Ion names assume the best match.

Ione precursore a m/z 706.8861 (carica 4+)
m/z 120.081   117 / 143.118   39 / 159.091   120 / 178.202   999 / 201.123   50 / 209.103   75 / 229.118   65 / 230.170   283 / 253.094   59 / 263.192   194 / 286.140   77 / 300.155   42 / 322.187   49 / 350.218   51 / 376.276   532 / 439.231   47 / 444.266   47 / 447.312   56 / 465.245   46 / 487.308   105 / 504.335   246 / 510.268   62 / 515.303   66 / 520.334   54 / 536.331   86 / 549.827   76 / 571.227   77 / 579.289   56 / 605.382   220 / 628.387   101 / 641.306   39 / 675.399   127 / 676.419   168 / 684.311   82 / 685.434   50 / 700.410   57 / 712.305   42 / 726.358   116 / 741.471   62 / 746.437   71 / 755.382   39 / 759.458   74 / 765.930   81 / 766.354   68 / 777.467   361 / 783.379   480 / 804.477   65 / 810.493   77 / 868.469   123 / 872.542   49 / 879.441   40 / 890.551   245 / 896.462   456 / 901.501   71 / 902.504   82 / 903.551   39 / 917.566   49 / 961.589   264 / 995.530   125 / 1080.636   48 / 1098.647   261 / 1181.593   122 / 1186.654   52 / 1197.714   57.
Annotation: 376.276 y1 +K(tmt) | 504.335 y2 +Q | 605.382 y3 +T | 676.419 y4 +A | 777.467 y5 +T | 890.551 y6 +I | 961.589 y7 +A | 1098.647 y8 +H | 549.827 y8^2+ | 1197.714 y9 +V | 700.410 y11^2+ +TT | 765.930 y12^2+ +M | 350.218 b3 +VIH | 465.245 b4 +D | 579.289 b5 +N | 726.358 b6 +F | 783.379 b7 +G | 896.462 b8 +I | 995.530 b9 +V | 1181.593 b11 +EG | 487.308 y2-NH3 | 759.458 y5-H2O | 872.542 y6-H2O | 1080.636 y8-H2O | 766.354 b7-NH3 | 879.441 b8-NH3 | 755.382 a7 | 868.469 a8 | 201.123 int TV | 209.103 int HA | 229.118 int VE | 253.094 int HD | 286.140 int VEG | 300.155 int EGL | 322.187 int HAI | 439.231 int TTVH | 120.081 immonium F | 230.170 cleaved tag
Likeliest peptide: VIHDNFGIVEGLMTTVHAITATQK(tmt) (very strong)
Monoisotopic mass: 2823.5156 Da
Error: -0.1 ppm
Intensity explained: 66%
Cleavages seen: 19 of 23
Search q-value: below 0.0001
Order not shown by the fragments: V1-H3, E10-G11

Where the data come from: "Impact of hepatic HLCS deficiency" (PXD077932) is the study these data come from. Taxon: Mus musculus. Conditions of this sample: run type: fraction series; material: liver; genotype: Hlcs floxed; time: 24 h fasted; tmt mix: eGFP-injected control and iCre-injected Hlcs liver knockout; fraction: 24. Digestion enzyme: trypsin. Acquisition details: instrument Orbitrap Fusion Lumos, fragmentation HCD.